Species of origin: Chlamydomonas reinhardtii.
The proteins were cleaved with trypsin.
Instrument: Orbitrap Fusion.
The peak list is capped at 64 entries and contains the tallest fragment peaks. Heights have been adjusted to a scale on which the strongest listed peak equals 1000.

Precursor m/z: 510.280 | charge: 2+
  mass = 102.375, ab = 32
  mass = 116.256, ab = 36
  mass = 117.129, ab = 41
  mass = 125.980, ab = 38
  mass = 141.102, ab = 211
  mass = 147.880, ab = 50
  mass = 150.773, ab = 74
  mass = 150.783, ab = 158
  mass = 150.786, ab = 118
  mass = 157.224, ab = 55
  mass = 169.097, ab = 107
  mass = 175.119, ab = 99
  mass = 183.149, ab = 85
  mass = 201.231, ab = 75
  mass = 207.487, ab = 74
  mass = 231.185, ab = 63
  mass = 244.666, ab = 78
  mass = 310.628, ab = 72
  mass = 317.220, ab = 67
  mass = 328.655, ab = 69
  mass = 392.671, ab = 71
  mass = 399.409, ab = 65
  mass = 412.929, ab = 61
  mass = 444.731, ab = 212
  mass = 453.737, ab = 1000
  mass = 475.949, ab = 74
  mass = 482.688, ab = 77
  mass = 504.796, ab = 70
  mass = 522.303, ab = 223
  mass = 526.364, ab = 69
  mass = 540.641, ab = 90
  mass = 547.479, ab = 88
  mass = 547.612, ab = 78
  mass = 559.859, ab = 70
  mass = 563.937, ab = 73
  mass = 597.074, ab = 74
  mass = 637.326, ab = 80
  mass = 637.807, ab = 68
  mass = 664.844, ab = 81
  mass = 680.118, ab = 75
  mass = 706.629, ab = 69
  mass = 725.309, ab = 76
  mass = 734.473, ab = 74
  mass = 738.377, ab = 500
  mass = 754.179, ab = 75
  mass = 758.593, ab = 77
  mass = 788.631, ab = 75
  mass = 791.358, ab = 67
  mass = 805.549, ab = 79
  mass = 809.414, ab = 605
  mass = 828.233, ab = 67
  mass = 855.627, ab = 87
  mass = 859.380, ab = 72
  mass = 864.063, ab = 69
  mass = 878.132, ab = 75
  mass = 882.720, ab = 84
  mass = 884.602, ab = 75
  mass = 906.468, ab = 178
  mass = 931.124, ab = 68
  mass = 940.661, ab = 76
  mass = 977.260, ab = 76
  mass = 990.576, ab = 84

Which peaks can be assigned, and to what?
  453.737 y8++
  809.414 y7+
  738.377 y6+
  522.303 y4+
  444.731 y8-H2O++
  141.102 internal PA-CO
  906.468 y8+
  169.097 internal PA
  175.119 y1+
  183.149 a2+
  637.326 y5+

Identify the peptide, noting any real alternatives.
LPATDFSLR [99%]

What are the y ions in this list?
y1, y4, y5, y6, y7 and y8.

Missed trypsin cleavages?
Missed sites: 0.

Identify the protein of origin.
isoleucine--tRNA ligase (CHLRE_16g689871v5, A0A2K3CW82), residues 78 to 86.